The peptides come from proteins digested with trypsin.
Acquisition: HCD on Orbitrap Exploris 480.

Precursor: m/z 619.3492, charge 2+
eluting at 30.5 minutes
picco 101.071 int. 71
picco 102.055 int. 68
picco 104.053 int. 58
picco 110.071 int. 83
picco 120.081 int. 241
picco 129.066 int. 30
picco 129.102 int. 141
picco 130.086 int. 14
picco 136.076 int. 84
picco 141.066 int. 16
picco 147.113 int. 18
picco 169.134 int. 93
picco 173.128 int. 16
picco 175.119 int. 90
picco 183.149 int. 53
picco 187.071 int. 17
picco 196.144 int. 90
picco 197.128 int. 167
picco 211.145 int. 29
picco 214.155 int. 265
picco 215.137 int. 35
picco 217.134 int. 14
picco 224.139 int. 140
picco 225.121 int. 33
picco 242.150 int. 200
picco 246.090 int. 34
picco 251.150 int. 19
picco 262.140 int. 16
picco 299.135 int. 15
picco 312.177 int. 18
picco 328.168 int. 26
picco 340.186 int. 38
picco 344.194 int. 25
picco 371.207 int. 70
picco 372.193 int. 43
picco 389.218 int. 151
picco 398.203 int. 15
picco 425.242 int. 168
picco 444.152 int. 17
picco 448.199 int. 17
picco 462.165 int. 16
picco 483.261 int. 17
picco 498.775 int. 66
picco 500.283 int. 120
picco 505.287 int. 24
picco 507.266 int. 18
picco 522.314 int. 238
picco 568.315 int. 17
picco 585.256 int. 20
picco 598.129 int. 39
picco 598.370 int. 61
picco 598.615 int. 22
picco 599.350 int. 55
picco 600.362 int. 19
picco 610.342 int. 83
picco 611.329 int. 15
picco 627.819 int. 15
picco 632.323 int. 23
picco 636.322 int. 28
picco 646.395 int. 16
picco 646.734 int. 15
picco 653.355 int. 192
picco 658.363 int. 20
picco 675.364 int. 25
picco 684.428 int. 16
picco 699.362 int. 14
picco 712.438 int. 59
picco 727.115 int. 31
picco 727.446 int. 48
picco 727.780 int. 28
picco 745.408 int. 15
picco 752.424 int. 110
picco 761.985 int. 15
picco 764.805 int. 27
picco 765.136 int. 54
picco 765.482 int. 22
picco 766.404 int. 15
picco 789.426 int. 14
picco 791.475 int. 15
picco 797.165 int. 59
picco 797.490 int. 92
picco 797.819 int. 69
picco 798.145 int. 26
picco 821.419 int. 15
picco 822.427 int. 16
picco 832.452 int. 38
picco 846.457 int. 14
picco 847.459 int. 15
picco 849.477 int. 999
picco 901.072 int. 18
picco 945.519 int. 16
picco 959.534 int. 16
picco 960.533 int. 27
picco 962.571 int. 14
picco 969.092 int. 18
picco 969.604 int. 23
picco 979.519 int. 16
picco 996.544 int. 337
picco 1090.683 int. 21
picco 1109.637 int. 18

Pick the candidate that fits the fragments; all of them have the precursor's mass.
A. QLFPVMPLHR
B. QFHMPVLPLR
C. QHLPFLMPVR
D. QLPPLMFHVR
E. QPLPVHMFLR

QLFPVMPLHR, option A. Matched b and y ions per candidate: 12 for A, 3 for B, 2 for C, 5 for D and 2 for E.

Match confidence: 99%
Ions assigned: 175.119 y1, 312.177 y2, 522.314 y4, 653.355 y5, 752.424 y6, 849.477 y7, 425.242 y7++, 996.544 y8, 498.775 y8++, 1109.637 y9, 242.150 b2, 389.218 b3, 505.287 y4-NH3, 832.452 y7-NH3, 979.519 y8-NH3, 224.139 b2-H2O, 225.121 b2-NH3, 371.207 b3-H2O, 372.193 b3-NH3, 568.315 b5-NH3, 101.071 a1, 214.155 a2, 610.342 parent-H2O++, 169.134 internal PV-CO, 183.149 internal PL-CO, 197.128 internal PV, 211.145 internal PL, 251.150 internal LH, 328.168 internal PVM, 344.194 internal FPV, 675.364 internal PVMPLH, 104.053 Imm-M, 110.071 Imm-H, 120.081 Imm-F